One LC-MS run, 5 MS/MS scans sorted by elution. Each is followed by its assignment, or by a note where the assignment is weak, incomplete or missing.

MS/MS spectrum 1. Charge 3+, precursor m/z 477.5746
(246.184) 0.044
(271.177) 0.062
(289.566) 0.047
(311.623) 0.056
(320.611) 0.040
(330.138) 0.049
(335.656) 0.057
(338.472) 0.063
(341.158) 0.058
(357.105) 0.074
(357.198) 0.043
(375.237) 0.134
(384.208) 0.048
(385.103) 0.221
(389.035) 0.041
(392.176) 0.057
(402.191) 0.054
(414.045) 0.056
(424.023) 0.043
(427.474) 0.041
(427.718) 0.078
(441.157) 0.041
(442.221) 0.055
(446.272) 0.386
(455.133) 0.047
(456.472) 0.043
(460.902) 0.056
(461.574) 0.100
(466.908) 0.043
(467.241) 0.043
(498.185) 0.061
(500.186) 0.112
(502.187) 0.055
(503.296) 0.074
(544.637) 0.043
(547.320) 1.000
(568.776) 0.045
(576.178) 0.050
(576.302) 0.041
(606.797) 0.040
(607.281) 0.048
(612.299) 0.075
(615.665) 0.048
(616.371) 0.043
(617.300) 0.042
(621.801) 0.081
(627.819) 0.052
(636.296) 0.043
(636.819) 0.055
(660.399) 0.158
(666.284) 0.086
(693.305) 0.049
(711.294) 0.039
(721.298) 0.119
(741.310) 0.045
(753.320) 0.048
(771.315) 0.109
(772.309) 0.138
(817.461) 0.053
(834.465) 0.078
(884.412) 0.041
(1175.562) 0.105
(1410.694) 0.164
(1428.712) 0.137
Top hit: no confident match
Observed mass: 1429.702 Da

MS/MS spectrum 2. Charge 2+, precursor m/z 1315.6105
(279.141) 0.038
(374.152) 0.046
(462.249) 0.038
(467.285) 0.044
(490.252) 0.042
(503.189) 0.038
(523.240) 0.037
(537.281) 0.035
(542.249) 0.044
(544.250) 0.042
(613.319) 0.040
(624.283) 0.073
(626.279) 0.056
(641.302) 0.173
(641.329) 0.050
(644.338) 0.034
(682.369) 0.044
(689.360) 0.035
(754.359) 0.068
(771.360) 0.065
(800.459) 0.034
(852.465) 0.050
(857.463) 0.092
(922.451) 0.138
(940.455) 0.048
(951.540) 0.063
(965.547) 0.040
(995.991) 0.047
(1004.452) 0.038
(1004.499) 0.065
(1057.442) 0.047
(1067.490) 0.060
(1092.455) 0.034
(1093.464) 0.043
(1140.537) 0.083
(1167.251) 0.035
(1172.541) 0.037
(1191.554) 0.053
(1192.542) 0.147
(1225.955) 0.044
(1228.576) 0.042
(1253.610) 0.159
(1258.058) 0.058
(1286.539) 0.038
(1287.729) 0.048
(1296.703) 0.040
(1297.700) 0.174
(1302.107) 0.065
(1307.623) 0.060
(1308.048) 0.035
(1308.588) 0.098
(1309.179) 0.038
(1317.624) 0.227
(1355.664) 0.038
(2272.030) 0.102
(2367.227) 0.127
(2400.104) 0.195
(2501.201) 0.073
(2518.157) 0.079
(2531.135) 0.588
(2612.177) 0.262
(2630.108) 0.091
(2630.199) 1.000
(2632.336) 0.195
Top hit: no confident match
Observed mass: 2629.206 Da

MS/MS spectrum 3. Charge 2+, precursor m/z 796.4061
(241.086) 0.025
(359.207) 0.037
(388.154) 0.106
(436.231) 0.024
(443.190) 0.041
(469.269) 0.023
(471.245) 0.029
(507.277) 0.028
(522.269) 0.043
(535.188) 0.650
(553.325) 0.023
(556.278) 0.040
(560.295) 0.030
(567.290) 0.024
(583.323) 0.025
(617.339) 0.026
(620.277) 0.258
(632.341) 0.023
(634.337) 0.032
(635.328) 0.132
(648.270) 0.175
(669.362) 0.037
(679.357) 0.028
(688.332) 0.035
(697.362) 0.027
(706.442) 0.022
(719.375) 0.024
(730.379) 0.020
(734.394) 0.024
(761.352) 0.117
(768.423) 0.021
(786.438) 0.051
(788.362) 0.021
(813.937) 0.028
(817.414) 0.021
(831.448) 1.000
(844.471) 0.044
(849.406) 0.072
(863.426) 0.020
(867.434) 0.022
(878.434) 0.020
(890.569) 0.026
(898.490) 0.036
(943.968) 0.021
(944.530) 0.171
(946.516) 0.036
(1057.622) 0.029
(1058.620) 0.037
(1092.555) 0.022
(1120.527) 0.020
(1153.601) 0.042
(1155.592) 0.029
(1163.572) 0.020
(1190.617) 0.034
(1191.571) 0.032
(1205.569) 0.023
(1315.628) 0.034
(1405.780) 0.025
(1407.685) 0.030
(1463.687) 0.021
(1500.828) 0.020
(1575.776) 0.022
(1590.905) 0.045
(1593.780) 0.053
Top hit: unidentified
Observed mass: 1590.798 Da

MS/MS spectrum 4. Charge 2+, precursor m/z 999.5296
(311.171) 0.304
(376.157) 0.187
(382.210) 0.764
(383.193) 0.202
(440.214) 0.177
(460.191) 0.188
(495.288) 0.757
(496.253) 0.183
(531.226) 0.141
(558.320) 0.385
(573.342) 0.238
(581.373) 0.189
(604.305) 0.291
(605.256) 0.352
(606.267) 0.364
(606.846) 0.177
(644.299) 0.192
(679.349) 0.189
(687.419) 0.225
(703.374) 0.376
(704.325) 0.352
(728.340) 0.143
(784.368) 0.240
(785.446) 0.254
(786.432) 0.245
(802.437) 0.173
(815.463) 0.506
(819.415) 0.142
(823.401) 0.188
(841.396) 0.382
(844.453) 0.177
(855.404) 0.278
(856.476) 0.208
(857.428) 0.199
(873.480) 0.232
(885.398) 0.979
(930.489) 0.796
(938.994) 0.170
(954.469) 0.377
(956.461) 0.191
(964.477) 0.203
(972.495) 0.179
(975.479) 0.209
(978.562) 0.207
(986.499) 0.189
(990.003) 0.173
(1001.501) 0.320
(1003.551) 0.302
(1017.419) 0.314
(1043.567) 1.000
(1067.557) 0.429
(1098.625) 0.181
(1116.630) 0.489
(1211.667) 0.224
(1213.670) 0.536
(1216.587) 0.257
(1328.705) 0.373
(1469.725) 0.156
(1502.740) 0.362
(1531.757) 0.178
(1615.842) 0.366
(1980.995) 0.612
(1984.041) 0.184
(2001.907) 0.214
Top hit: no reliable match
Observed mass: 1997.045 Da

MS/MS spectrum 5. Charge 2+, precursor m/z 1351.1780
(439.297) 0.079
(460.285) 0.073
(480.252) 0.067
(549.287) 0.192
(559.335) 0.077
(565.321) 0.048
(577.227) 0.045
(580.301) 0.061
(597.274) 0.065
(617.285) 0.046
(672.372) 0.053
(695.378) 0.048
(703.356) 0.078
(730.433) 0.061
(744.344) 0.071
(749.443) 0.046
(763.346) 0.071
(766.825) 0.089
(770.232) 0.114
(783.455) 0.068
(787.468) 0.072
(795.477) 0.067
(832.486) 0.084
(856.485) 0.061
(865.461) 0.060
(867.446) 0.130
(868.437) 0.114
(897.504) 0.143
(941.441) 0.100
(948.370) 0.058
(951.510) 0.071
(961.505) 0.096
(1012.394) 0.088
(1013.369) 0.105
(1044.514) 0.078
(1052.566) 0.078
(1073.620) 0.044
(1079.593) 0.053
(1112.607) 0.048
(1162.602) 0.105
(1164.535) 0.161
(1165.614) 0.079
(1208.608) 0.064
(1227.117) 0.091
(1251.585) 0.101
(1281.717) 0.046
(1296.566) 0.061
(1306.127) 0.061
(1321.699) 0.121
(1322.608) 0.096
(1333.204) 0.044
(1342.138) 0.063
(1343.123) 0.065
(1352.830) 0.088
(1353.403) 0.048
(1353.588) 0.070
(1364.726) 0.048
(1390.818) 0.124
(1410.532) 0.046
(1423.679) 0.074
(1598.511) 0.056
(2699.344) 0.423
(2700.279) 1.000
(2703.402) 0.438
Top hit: unassigned
Observed mass: 2700.341 Da

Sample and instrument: Organism(s): Homo sapiens. The sample: material: cerebral cortex; clinical group: chronic traumatic encephalopathy; extract: sarkosyl-insoluble fraction. Digestion: trypsin. Mass spectrometer used: timsTOF Pro.